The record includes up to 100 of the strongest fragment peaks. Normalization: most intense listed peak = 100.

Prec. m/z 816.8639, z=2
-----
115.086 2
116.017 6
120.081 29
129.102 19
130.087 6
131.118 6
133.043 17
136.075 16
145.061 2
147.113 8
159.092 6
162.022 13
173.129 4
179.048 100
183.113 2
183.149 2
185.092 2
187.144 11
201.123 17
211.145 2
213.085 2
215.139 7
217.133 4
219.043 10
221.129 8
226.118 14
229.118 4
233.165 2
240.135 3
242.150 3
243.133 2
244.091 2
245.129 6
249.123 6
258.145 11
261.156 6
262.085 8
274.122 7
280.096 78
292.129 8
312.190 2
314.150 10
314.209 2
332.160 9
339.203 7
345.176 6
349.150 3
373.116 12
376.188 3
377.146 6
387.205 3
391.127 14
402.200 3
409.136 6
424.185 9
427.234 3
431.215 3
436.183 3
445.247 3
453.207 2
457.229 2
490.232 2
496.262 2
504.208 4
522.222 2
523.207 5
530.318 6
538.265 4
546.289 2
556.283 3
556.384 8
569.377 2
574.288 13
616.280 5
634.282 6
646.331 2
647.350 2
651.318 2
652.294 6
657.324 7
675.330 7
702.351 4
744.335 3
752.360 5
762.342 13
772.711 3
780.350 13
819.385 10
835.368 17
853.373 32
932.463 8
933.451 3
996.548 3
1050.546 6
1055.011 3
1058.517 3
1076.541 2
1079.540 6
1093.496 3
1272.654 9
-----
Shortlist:
#1 SGISGSYQPFSIETC(+57.02): 99%
Chemical formula: C70H105N17O26S
Mass error: -0.3 ppm
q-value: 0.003
Neutral mass: 1631.713 Da
Specificity: one end was not made by the enzyme
Annotated peaks: 120.081 is immonium F | 133.043 is immonium C(cam) | 136.075 is immonium Y | 145.061 is b2 | 173.129 is int(IS-CO) | 179.048 is y1 | 183.113 is int(IS-H2O) | 201.123 is int(IS) | 215.139 is int(IE-CO) | 217.133 is int(PF-CO) | 226.118 is int(QP) | 240.135 is b3-H2O | 243.133 is int(IE) | 245.129 is int(PF) | 258.145 is b3 | 262.085 is y2-H2O | 280.096 is y2 | 292.129 is int(YQ) | 314.150 is int(PFS-H2O) | 332.160 is int(PFS) | 345.176 is b4 | 391.127 is y3-H2O | 402.200 is b5 | 409.136 is y3 | 431.215 is int(SIET) | 436.183 is int(GSYQ) | 445.247 is int(PFSI) | 504.208 is y4-H2O | 522.222 is y4 | 574.288 is int(PFSIE) | 634.282 is b7-H2O | 652.294 is b7 | 675.330 is int(PFSIET) | 752.360 is a8 | 762.342 is b8-H2O | 780.350 is b8 | 835.368 is y7-H2O | 853.373 is y7 | 1093.496 is b11-H2O

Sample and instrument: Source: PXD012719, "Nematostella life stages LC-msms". The sample was prepared from Nematostella vectensis. Proteolysis was carried out with trypsin. For these measurements the instrument was Q Exactive. The software merged each recognised isotope cluster into one peak at charge 1.